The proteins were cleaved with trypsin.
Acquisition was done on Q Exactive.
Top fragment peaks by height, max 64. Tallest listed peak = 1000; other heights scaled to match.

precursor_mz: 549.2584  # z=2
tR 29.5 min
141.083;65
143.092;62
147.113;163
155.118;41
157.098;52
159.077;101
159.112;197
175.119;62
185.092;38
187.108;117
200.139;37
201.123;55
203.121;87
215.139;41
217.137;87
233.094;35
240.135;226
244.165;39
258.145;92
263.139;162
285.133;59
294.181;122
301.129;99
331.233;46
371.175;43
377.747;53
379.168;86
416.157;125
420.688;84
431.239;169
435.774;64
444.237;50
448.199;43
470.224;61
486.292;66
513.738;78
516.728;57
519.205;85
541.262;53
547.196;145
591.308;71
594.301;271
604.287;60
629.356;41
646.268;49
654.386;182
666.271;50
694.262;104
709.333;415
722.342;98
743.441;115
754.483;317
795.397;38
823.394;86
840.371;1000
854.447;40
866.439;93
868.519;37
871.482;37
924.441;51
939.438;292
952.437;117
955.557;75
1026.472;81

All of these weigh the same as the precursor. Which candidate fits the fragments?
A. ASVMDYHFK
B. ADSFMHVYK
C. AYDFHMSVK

Chosen: A (ASVMDYHFK).

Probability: 99%
Peak identities:
* 147.113 = y1
* 294.181 = y2
* 431.239 = y3
* 594.301 = y4
* 709.333 = y5
* 840.371 = y6
* 420.688 = y6++
* 939.438 = y7
* 470.224 = y7++
* 1026.472 = y8
* 513.738 = y8++
* 159.077 = b2
* 258.145 = b3
* 240.135 = b3-H2O
* 371.175 = b4-H2O
* 159.112 = int(SV-CO)
* 187.108 = int(SV)
* 285.133 = int(HF)
* 301.129 = int(YH)
* 416.157 = int(DYH)
* 448.199 = int(YHF)
* 547.196 = int(MDYH)